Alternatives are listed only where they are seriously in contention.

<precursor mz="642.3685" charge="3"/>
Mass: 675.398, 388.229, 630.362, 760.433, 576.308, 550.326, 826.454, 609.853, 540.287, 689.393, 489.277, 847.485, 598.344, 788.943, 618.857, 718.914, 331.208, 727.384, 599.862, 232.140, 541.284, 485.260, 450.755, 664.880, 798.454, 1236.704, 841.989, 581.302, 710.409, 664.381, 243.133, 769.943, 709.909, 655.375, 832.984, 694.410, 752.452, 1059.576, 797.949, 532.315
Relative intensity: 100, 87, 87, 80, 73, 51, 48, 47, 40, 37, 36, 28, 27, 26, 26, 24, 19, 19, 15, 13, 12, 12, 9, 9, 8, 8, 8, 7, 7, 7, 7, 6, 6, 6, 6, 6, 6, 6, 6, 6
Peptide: IEELIEVPVTILSTGVGR
Confidence: 99%
Mods: none
Monoisotopic mass: 1924.0881 Da
Precursor error: -2.3 ppm
Explained intensity: 48%
Cleavages seen: 11 of 17
Order not fixed by the main ion series: I1-E2, E3-L4, P8-I11, G17-R18
Fragment ions: 232.140 (y2) | 243.133 (b2) | 331.208 (y3) | 388.229 (y4) | 485.260 (b4) | 489.277 (y5) | 550.326 (y11++) | 576.308 (y6) | 598.344 (b5) | 599.862 (y12++) | 655.375 (y13-H2O++) | 664.381 (y13++) | 664.880 (y13++ isotope) | 689.393 (y7) | 727.384 (b6) | 798.454 (a7) | 826.454 (b7) | 832.984 (y16-H2O++) | 841.989 (y16++) | 1236.704 (b11)

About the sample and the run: Protein digestion was performed with trypsin. Spectra from LTQ Orbitrap Velos, fragmentation method CID.